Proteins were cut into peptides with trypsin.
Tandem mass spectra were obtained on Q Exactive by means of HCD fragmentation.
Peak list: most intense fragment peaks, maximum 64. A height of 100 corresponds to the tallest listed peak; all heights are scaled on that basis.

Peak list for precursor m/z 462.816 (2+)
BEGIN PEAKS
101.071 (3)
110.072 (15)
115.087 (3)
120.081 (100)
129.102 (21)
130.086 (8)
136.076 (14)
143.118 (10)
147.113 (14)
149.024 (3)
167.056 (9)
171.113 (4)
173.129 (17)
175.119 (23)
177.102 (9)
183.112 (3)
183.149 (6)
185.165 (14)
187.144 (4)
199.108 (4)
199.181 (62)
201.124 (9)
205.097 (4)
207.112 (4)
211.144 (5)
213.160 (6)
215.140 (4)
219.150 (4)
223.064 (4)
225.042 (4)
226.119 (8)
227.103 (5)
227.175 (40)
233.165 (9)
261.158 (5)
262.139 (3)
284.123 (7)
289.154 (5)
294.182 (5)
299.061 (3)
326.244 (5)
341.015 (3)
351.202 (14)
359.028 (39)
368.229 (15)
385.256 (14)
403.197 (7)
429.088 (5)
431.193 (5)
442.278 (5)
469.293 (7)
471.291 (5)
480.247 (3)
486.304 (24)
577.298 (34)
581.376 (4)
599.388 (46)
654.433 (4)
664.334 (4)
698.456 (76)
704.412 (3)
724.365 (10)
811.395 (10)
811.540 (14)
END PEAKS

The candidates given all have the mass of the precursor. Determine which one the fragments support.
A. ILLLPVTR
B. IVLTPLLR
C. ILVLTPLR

(C)

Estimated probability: 99%
Ion assignments:
- 175.119: y1+
- 199.181: a2+
- 227.175: b2+
- 326.244: b3+
- 368.229: y3-NH3+
- 385.256: y3+
- 486.304: y4+
- 581.376: y5-H2O+
- 599.388: y5+
- 698.456: y6+
- 811.540: y7+